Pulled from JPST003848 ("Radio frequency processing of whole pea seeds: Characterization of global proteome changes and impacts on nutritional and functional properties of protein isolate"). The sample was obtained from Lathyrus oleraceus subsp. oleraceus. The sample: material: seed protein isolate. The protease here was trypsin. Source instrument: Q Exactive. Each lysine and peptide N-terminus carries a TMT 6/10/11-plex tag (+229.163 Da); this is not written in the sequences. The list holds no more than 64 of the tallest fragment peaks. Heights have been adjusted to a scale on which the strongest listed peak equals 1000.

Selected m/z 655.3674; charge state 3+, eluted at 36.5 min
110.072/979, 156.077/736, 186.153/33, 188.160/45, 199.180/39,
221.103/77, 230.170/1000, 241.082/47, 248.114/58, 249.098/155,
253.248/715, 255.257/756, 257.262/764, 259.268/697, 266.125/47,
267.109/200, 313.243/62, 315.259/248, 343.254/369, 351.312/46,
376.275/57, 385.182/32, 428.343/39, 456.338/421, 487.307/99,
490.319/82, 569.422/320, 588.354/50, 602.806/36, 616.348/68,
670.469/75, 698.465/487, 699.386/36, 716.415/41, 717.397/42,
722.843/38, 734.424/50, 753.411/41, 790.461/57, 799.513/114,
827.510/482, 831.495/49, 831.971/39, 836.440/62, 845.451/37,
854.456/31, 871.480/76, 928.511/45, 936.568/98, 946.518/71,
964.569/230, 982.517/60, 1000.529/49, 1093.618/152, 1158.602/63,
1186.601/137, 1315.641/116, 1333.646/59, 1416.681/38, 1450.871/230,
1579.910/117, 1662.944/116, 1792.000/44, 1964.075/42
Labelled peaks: 156.08 is y1 +H | 385.18 is y3 +TQ | 871.48 is y5 +KE | 1000.53 is y6 +E | 343.25 is b1 +I | 456.34 is b2 +L | 569.42 is b3 +L | 698.47 is b4 +E | 827.51 is b5 +E | 964.57 is b6 +H | 1093.62 is b7 +E | 1450.87 is b8 +K | 1579.91 is b9 +E | 790.46 is b9++ | 266.13 is y2-H2O | 267.11 is y2-NH3 | 854.46 is y5-NH3 | 982.52 is y6-H2O | 1662.94 is b10-H2O | 831.97 is b10-H2O++ | 1792.00 is b11-NH3 | 315.26 is a1 | 428.34 is a2 | 670.47 is a4 | 799.51 is a5 | 936.57 is a6 | 1964.08 is prec | 487.31 is int EK | 588.35 is int KET | 616.35 is int EKE | 716.42 is int KETQ | 717.40 is int EKET | 753.41 is int EHEK | 110.07 is imm. H | 230.17 is tag ion
Shortlist:
* ILLEEHEKETQH (99%)
Modifications: only the fixed ones
Molecular formula: C81[13C]8H144N20[15N]2O27
Calculated monoisotopic mass: 1963.0780 Da
Matched intensity: 62%
Cleavages seen: 10 of 11
Source protein: Cupin type-1 domain-containing protein (KIW84_056028, A0A9D4X1R0)
Location: 196-207
Organism: Pisum sativum
Peptide ends: one end was not made by the enzyme
Order not fixed by the main ion series: T10-Q11